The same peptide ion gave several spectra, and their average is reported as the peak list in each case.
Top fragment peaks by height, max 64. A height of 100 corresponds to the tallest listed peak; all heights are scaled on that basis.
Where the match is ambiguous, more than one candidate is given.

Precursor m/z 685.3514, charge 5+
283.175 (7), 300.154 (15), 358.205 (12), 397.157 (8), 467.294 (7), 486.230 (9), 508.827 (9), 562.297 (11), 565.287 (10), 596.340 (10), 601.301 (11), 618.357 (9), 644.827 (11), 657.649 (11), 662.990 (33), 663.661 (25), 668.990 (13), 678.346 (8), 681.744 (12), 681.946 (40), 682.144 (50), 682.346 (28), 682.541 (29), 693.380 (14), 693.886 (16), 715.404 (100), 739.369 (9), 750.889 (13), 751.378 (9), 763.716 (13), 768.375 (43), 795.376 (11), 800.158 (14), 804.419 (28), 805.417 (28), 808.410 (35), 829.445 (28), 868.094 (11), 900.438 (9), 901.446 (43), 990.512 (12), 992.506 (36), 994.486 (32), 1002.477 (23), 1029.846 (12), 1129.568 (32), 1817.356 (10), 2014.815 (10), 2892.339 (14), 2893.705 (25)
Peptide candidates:
* QPPGKALEWLADIW[Oxidation]WDDKKHYNPSLKDR 80%
* QPPGKALEW[Oxidation]LADIWWDDKKHYNPSLKDR 20%
Labelled peaks for the leading candidate:
283.175 7 internal PGK
300.154 15 internal LAD
358.205 12 y6++
397.157 8 unknown
467.294 7 internal PGKAL
486.230 9 internal WLAD
508.827 9 unknown
562.297 11 b6-NH3
565.287 10 y9++
596.340 10 internal PGKALE
601.301 11 y14+++
618.357 9 y5
644.827 11 b12-H2O++
657.649 11 unknown
662.990 33 unknown
663.661 25 unknown
668.990 13 unknown
678.346 8 unknown
681.744 12 precursor-H2O^5
681.946 40 precursor-NH3^5
682.144 50 precursor-NH3^5 isotope
682.346 28 precursor-NH3^5 2nd isotope
682.541 29 precursor-NH3^5 3rd isotope
693.380 14 y11++
693.886 16 y11++ isotope
715.404 100 y6
739.369 9 unknown
750.889 13 y12++
751.378 9 y12++ isotope
763.716 13 unknown
768.375 43 y18+++
795.376 11 unknown
800.158 14 unknown
804.419 28 b8-NH3
805.417 28 b8-NH3 isotope
808.410 35 y13++
829.445 28 y7
868.094 11 y20+++
900.438 9 unknown
901.446 43 y14++
990.512 12 b9-NH3
992.506 36 y8
994.486 32 unknown
1002.477 23 y15++
1029.846 12 unknown
1129.568 32 y9
1817.356 10 unknown
2014.815 10 unknown
2892.339 14 unknown
2893.705 25 unknown

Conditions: Precursors were fragmented using HCD.